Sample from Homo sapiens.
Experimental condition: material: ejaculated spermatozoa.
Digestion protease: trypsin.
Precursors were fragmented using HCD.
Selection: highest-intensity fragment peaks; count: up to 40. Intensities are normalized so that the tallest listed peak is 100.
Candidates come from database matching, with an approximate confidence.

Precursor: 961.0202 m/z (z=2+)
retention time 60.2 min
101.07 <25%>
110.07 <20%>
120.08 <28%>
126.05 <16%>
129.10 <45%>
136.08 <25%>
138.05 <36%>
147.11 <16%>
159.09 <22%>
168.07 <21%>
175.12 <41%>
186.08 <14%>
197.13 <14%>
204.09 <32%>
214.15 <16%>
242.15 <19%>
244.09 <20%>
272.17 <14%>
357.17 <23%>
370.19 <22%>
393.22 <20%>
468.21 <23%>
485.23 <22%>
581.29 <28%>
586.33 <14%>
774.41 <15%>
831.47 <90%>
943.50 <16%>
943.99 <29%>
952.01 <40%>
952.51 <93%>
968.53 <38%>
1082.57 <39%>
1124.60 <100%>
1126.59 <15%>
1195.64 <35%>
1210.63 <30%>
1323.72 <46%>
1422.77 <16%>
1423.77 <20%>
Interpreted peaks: [(101.07, "a1"), (110.07, "immonium H"), (120.08, "immonium F"), (175.12, "y1"), (214.15, "a2"), (242.15, "b2"), (244.09, "int(DQ)"), (357.17, "b3"), (393.22, "y3"), (468.21, "b4-17"), (485.23, "b4"), (581.29, "b5-17"), (774.41, "y13-17^2+"), (831.47, "y7"), (952.01, "parent-18^2+"), (952.51, "parent-17^2+"), (968.53, "y8"), (1082.57, "y9"), (1210.63, "y10"), (1323.72, "y11")]
Possible peptides:
  QLDQILQNHPEIVFAR (prob. 0.99)
Formula: C86H137N25O25 | Precursor error: +2.1 ppm | Share of listed intensity explained: 56% | Bonds covered: 10 of 15 | Protein match: Sodium/potassium-transporting ATPase subunit alpha-4 (ATP1A4, Q13733) | Taxon: Homo sapiens | Precursor neutral mass: 1920.026 Da